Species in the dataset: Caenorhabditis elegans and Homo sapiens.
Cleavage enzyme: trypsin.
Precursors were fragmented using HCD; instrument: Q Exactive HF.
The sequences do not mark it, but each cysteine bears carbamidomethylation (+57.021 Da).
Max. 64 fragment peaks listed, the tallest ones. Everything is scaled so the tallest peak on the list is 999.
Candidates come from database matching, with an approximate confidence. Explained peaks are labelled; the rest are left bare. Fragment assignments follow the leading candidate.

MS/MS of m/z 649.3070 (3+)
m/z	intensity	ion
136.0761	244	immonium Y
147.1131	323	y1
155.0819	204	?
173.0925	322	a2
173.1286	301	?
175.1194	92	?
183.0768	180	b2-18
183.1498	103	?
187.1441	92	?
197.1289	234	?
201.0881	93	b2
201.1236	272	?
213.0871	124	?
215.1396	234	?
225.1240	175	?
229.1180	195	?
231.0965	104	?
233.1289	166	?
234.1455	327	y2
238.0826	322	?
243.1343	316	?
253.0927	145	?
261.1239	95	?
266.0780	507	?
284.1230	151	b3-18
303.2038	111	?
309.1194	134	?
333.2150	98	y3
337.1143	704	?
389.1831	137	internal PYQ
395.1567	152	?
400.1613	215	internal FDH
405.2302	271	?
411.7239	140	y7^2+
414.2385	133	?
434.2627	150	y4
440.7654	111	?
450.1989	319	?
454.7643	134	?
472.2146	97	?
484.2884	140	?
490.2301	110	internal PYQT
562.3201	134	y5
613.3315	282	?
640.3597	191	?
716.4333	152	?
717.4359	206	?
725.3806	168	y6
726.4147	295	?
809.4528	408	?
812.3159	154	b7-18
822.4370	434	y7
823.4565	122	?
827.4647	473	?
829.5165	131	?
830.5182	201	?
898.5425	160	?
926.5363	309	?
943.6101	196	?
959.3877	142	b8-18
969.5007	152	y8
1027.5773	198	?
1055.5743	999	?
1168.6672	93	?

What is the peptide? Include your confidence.
EATEFDHFFPYQTVSK, very strong, 99%

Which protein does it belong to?
Protein let-653 (let-653, Q27394, Caenorhabditis elegans), residues 256 to 271.

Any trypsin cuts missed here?
No.